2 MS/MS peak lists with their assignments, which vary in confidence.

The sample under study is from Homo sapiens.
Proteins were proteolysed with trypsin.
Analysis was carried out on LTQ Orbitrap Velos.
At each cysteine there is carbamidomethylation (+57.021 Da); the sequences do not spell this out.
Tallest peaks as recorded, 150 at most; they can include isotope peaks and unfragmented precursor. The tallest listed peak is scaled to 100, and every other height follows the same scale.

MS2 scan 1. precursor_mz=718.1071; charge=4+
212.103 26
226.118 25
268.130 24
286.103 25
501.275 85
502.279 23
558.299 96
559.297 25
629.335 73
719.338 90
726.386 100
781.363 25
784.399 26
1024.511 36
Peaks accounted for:
* 501.275 = y5
* 558.299 = y6 +G
* 629.335 = y7 +A
* 726.386 = y8 +P
* 1024.511 = y12
* 226.118 = int(GPA)
* 268.130 = int(GPP[Oxidation])
* 286.103 = int(P[Oxidation]GD)
* 502.279 = y5 M+1
Interpretation: GLTGPIGPP[Oxidation]GPAGAP[Oxidation]GDKGESGPSGPAGPTGAR (less likely)
Neutral mass: 2868.399 Da

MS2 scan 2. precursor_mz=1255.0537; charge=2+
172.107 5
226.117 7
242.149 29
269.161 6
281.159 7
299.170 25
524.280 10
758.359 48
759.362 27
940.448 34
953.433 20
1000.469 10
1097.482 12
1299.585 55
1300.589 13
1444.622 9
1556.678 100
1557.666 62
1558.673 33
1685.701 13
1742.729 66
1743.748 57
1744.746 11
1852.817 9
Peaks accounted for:
* 758.359 = y7
* 1000.469 = y10 +NGA
* 1299.585 = y13 +P[Oxidation]GE
* 1556.678 = y16 +P[Oxidation]GS
* 1685.701 = y17 +E
* 1742.729 = y18 +G
* 953.433 = b11
* 1852.817 = y19-H2O
* 226.117 = int(AGP)
* 242.149 = int(P[Oxidation]K)
* 299.170 = int(GP[Oxidation]K)
* 524.280 = int(PAGP[Oxidation]KG)
* 759.362 = y7 M+1
* 1300.589 = y13 M+1
Interpretation: GDAGPAGP[Oxidation]KGEP[Oxidation]GSP[Oxidation]GENGAP[Oxidation]GQMGPR (less likely); or GDAGP[Oxidation]AGPKGEP[Oxidation]GSP[Oxidation]GENGAP[Oxidation]GQMGPR (less likely)
These differ only in where the modification sits.
Neutral mass: 2508.093 Da